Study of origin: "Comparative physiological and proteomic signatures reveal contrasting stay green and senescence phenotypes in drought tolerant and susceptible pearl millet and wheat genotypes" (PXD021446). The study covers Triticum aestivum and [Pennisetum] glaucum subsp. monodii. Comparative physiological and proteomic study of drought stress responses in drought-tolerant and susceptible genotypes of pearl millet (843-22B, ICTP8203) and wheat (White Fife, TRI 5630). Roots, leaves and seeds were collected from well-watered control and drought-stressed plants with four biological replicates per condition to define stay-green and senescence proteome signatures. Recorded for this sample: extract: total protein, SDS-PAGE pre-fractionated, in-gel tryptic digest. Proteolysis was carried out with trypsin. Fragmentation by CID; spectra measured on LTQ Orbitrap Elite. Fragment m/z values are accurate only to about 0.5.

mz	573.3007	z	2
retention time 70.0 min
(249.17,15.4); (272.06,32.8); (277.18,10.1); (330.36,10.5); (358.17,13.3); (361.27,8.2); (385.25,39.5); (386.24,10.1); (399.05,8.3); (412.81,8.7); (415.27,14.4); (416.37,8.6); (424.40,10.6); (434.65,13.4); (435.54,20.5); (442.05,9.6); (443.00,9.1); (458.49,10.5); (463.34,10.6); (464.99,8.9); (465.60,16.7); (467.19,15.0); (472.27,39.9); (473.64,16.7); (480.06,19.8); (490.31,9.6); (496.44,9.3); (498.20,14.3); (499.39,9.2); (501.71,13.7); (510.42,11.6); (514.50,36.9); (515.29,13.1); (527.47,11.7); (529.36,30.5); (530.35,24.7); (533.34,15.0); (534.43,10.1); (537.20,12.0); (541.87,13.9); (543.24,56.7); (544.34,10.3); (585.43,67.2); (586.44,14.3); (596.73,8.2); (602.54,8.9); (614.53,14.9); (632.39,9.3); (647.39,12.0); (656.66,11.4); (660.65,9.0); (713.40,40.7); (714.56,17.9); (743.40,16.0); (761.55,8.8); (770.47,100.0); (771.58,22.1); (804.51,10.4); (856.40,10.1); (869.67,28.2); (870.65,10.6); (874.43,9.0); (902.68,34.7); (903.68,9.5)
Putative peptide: EFVGGAAELPR
Reliability: near certain
Alternative assignments: none close
Modified residues: none
Formula: C51H80N14O16
Cleavages seen: 8 of 10
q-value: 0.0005
Measured neutral mass: 1144.587 Da
Order not fixed by the main ion series: E1-F2, P10-R11
What each peak is: 770.47 y8, 585.43 y5, 543.24 b6-H2O, 713.40 y7, 472.27 b5-H2O, 385.25 y3, 514.50 y4, 272.06 y2, 869.67 y9, 771.58 y8 M+1, 435.54 y9 2+, 714.56 y7 M+1, 743.40 b8-H2O, 249.17 a2, 415.27 b4-H2O, 586.44 y5 M+1, 358.17 b3-H2O, 870.65 y9 M+1, 544.34 b6-H2O M+1, 386.24 y3 M+1, 277.18 b2, 490.31 b5, 632.39 b7, 874.43 b9